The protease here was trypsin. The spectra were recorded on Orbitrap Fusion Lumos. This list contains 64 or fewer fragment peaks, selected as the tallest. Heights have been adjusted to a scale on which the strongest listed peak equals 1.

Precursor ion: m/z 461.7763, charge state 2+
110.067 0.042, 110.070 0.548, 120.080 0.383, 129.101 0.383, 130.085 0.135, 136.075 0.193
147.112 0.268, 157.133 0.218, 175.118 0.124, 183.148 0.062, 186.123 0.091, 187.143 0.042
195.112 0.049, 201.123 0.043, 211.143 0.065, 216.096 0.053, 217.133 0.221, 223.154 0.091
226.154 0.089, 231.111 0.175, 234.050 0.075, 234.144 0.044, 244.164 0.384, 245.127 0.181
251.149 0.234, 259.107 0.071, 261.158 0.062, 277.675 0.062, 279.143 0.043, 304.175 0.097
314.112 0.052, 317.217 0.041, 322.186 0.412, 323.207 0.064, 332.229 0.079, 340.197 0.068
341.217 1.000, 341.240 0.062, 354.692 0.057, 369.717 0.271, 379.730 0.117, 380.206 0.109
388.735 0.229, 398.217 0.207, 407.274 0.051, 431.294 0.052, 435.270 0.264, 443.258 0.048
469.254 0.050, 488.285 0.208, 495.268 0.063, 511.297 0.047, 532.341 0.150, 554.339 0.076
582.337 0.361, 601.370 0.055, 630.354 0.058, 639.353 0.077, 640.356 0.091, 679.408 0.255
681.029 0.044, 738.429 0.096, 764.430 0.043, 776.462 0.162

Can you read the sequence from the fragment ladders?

With m/z 461.7763 and charge 2+, the precursor has a neutral mass of 921.538 Da.

Reading from the C-terminal end, the y series starts at water plus a proton (19.018):
y1 147.112: +128.094 = K
y2 244.164: +97.052 = P
y3 341.217: +97.053 = P
y4 488.285: +147.068 = F
y5 601.370: +113.085 = L/I
y6 738.429: +137.059 = H
Remainder from the last y ion to MH+: 184.12 = a gap consistent with A + L/I

b ladder, starting at 1.007 for a proton, read from the N-terminus:
b? 322.186: +321.179 = unidentified residues
b? 435.270: +113.084 = L/I
b? 582.337: +147.067 = F
Gap between the last b ion and the whole peptide (MH+, less water): 322.20 = unidentified residues

Combined: [184.12]HLFPPK. These steps give only the mass of each gap. Read L as L or I.

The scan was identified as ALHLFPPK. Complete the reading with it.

184.12 Da is AL, whose residues add up to 184.121.
Peptide mass: 921.544 Da (calculated).

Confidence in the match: 0.99
Annotated peaks: 110.070 (immonium H) | 120.080 (immonium F) | 129.101 (y1-18) | 130.085 (y1-17) | 147.112 (y1) | 157.133 (a2) | 195.112 (internal PP) | 217.133 (internal FP-28) | 223.154 (internal LH-28) | 226.154 (y2-18) | 244.164 (y2) | 245.127 (internal FP) | 251.149 (internal LH) | 261.158 (internal LF) | 304.175 (b3-18) | 322.186 (b3) | 323.207 (y3-18) | 340.197 (b6^2) | 341.217 (y3) | 369.717 (y6^2) | 398.217 (internal HLF) | 407.274 (a4) | 435.270 (b4) | 488.285 (y4) | 495.268 (internal HLFP) | 511.297 (internal LHLF) | 554.339 (a5) | 582.337 (b5) | 601.370 (y5) | 738.429 (y6)